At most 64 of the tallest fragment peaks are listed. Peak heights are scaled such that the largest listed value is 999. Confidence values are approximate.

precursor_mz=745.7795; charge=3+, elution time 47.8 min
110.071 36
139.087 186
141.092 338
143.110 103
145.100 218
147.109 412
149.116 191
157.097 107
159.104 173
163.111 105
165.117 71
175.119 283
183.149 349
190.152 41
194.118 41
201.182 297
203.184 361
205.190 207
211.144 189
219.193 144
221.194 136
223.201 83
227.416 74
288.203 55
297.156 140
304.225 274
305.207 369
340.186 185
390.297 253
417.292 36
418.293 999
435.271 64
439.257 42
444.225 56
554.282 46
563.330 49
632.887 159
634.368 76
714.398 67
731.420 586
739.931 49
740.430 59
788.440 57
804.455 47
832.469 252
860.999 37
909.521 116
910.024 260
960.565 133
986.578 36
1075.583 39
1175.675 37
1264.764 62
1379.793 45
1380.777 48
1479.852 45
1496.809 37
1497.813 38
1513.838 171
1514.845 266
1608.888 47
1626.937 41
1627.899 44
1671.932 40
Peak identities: 175.12 y1; 288.20 y2; 297.16 internal-PAQ; 340.19 internal-PIE; 390.30 a1; 418.29 b1; 435.27 y3; 439.26 internal-PIEV; 444.23 internal-PAQF; 554.28 internal-PIEVD; 563.33 y4; 632.89 y8++; 634.37 y5; 714.40 y6-NH3; 731.42 y6; 739.93 y10++; 740.43 y10++ M+1; 804.46 y11++; 832.47 y7; 861.00 y12++; 909.52 y13++; 986.58 internal-PIEVDK[iTRAQ8plex]; 1264.76 y8; 1379.79 y9
Proposed peptide: [iTRAQ8plex]-IPIEVDK[iTRAQ8plex]TPAQFIR (almost certain, 99%)
Precursor mass error: -3.6 ppm
Share of listed intensity explained: 39%
Bonds covered: 13 of 13
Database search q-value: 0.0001
Neutral mass: 2234.317 Da
Order not fixed by the main ion series: none

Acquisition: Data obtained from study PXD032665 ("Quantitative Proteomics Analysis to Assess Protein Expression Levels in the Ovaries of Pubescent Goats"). This one is from Capra hircus. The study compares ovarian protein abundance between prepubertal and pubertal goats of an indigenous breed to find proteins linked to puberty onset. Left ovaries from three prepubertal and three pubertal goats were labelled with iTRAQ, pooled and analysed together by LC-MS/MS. Sample details: strain: Anhui white goat; material: ovary; itraq mix: prepubertal and pubertal ovaries. Proteolysis: trypsin. The instrument used was Q Exactive HF.